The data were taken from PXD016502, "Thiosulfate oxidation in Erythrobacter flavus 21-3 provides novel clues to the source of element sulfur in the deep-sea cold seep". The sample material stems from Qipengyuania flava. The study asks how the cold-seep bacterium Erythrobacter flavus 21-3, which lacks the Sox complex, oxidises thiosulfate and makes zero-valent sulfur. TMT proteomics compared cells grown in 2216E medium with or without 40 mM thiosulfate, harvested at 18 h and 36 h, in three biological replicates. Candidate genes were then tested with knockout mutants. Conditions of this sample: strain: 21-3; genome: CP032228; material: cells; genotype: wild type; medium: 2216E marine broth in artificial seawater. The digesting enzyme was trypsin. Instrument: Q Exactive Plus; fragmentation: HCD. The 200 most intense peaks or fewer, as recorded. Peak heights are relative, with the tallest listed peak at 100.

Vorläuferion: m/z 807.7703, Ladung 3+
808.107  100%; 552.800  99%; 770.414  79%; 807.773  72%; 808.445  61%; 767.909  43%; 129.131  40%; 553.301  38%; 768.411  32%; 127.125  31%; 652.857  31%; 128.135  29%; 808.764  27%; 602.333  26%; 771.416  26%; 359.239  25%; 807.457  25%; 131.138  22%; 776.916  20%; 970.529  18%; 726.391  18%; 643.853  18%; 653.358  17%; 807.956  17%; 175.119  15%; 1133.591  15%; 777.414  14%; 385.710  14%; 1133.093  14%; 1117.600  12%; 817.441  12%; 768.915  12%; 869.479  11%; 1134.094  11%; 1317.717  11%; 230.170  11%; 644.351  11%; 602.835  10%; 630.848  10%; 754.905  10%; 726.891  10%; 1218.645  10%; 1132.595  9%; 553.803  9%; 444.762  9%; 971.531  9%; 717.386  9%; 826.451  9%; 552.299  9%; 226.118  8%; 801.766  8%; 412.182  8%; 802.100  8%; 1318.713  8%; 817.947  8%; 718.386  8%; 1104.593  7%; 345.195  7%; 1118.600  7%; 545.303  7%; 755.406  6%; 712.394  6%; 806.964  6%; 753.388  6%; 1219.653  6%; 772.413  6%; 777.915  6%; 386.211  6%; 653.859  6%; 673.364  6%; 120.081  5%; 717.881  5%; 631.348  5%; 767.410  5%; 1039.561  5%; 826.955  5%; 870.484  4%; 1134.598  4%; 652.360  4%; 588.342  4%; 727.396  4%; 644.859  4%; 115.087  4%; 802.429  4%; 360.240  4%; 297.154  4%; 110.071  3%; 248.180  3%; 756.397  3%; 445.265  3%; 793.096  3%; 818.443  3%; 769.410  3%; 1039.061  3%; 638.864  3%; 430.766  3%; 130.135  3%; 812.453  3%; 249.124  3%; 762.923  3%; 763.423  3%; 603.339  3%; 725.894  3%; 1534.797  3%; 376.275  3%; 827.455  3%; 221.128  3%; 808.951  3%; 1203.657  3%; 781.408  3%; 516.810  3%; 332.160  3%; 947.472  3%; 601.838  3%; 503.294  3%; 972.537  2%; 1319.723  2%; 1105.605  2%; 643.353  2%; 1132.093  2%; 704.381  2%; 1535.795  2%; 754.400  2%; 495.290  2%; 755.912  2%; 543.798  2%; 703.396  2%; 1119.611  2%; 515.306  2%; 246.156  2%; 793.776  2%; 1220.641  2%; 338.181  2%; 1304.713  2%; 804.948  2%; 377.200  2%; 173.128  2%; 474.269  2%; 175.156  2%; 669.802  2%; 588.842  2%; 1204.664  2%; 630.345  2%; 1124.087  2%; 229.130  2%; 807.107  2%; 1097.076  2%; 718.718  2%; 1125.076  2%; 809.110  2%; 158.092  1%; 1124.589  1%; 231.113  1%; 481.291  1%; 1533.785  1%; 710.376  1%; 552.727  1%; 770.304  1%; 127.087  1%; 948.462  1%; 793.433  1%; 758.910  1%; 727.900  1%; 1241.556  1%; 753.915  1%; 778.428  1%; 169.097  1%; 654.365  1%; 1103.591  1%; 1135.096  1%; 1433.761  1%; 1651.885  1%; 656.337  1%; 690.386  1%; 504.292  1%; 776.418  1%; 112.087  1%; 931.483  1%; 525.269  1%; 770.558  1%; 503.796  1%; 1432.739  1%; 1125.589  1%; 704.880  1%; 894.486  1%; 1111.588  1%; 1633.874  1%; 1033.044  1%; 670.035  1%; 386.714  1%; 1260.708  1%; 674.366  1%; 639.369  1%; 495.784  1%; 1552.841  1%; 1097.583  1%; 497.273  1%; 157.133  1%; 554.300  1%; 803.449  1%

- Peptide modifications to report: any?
  Affirmative: a TMT 6/10/11-plex tag on the N-terminus and a TMT 6/10/11-plex tag on K2.

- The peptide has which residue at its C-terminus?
  Arginine, i.e. R.

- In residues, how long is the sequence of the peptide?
  Its length is 18 residues.

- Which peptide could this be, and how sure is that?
  [+229.1629]-DK[+229.1629]GETDVTFTVPQADLAR
Chance of being right: 99%
Also possible: none close

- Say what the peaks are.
  imm. R-17 (112.087), imm. F (120.081), reporter (127.125), reporter (128.135), reporter (129.131), reporter (130.135), reporter (131.138), y1-17 (158.092), y1 (175.119), int(TF-28) (221.128), int(PQ) (226.118), y2-17 (229.130), cleaved tag (230.170), int(TF-18) (231.113), y2 (246.156), int(TF) (249.124), int(PQA) (297.154), b1 (345.195), y3 (359.239), y3+i (360.240), y7-17^2 (377.200), y7^2 (385.710), y7^2+i (386.211), y7^2+2i (386.714), int(PQAD) (412.182), b4^2 (444.762), b4^2+i (445.265), y4 (474.269), b5^2 (495.290), int(PQADL) (525.269), b6-18^2 (543.798), y5 (545.303), b6^2 (552.800), b6^2+i (553.301), b6^2+2i (553.803), b6^2+3i (554.300), b7^2 (602.333), b7^2+i (602.835), b7^2+2i (603.339), b8-18^2 (643.853), b8-18^2+i (644.351), b8-18^2+2i (644.859), b8^2 (652.857), b8^2+i (653.358), b8^2+2i (653.859), b8^2+3i (654.365), y6-17 (656.337), y6 (673.364), y6+i (674.366), b9-18^2 (717.386), b9^2 (726.391), b9^2+i (726.891), b9^2+2i (727.396), b9^2+3i (727.900), y7-17 (753.388), b10-18^2 (767.909), b10-18^2+i (768.411), b10-18^2+2i (768.915), b10-18^2+3i (769.410), y7 (770.414), y7+i (771.416), y7+2i (772.413), b10^2 (776.916), b10^2+i (777.414), b10^2+2i (777.915), precursor-18^3 (801.766), precursor-18^3+i (802.100), precursor-18^3+2i (802.429), precursor^3 (807.773), precursor^3+i (808.107), precursor^3+2i (808.445), b11-18^2 (817.441), b11-18^2+i (817.947), b11-18^2+2i (818.443), b11^2 (826.451), b11^2+i (826.955), b11^2+2i (827.455), y8 (869.479), y8+i (870.484), y9 (970.529), y9+i (971.531), y9+2i (972.537), y17^2 (1039.061), y17^2+i (1039.561), b6 (1104.593), b6+i (1105.605), y10 (1117.600), y10+i (1118.600), y10+2i (1119.611), b17^2 (1124.087), b17^2+i (1124.589), b7 (1203.657), b7+i (1204.664), y11 (1218.645), y11+i (1219.653), b8 (1304.713), y12 (1317.717), y12+i (1318.713), y12+2i (1319.723), y13 (1432.739), b9-18 (1433.761), y14 (1533.785), b10-18 (1534.797), b10-18+i (1535.795), b11-18 (1633.874), b11 (1651.885)

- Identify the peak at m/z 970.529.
  mz=970.529; ion=y9; description=the last 9 residues (TVPQADLAR), charge 1+